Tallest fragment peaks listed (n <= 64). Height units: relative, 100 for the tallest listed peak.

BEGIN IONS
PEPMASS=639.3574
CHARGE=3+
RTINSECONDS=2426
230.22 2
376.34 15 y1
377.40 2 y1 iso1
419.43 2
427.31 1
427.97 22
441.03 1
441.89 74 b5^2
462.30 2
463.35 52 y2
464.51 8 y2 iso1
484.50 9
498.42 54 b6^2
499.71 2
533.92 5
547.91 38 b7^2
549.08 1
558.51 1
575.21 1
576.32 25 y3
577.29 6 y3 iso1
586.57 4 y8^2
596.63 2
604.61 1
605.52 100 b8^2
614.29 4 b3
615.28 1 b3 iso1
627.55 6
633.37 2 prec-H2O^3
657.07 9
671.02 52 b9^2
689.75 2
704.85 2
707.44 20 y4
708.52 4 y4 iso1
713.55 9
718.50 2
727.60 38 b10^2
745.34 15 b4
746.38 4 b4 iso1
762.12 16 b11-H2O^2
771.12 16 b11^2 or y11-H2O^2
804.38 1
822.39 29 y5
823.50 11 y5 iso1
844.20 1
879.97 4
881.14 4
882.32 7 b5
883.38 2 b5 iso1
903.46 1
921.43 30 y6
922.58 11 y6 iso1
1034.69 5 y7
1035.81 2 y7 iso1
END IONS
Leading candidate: [+229.1629]-QQQMHIVDMLSK[+229.1629] [almost certain, 99%]
Mods: a TMT 6/10/11-plex tag on the N-terminus and a TMT 6/10/11-plex tag on K12
Chemical formula: C77[13C]8H144N20[15N]2O23S2
Precursor error: +4.1 ppm
Matched intensity: 87%
Backbone bonds with an ion: 9 of 11
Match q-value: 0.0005
Protein's organism: Homo sapiens
Observed mass: 1915.050 Da

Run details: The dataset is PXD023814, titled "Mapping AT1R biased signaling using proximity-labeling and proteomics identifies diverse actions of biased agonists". Sample origin: Homo sapiens. Conditions of this sample: material: cells (streptavidin-enriched proximity-labeled proteins); genotype: doxycycline-inducible AT1R-APEX overexpression; extract: biotin-streptavidin enrichment; method: TMT multiplexed labeling, Orbitrap. Digested with trypsin. Fragmented using CID. Fragment m/z values are accurate only to about 0.5.